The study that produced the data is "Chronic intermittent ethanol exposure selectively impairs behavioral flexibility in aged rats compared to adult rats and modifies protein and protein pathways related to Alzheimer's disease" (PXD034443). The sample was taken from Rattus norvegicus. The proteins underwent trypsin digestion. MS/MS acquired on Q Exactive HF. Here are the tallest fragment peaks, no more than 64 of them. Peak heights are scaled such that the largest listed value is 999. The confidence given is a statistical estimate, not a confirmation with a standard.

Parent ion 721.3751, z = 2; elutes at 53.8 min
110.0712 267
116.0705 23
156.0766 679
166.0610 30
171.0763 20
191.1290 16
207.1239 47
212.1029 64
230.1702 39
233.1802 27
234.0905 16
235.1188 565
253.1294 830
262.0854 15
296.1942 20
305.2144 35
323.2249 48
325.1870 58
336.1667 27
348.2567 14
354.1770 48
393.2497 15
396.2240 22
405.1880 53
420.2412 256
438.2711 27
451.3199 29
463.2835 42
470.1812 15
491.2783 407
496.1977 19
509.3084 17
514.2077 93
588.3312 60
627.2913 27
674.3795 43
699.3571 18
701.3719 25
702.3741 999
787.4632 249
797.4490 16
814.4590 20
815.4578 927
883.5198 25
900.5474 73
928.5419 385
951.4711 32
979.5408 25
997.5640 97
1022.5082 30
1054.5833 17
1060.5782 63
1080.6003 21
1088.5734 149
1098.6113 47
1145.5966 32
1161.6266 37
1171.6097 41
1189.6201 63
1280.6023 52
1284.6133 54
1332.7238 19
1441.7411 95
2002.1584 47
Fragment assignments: imm(H) 110.0712; y(1)+ 156.0766; internal PN 212.1029; internal C[+57.0215]T-CO 234.0905; y(2)-H2O+ 235.1188; y(2)+ 253.1294; internal C[+57.0215]T 262.0854; whole tag 305.2144; internal PNL 325.1870; y(3)-H2O+ 336.1667; y(3)+ 354.1770; internal APNL 396.2240; b(1)+ 420.2412; internal PNLI 438.2711; a(2)+ 463.2835; b(2)+ 491.2783; y(4)-H2O+ 496.1977; y(4)+ 514.2077; b(3)+ 588.3312; y(5)+ 627.2913; a(4)+ 674.3795; b(4)+ 702.3741; a(5)+ 787.4632; b(5)-H2O+ 797.4490; b(5)+ 815.4578; a(6)+ 900.5474; b(6)+ 928.5419; y(8)+ 951.4711; y(9)+ 1022.5082; a(7)+ 1060.5782; b(7)+ 1088.5734; a(8)+ 1161.6266; b(8)-H2O+ 1171.6097; b(8)+ 1189.6201; precursor+ 1441.7411
Possible sequences:
* [+304.2071]-DAPNLIC[+57.0215]TPH (confidence 99%)
Cleavages seen: 9 of 9
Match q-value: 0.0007
Cleavage: one end was not made by the enzyme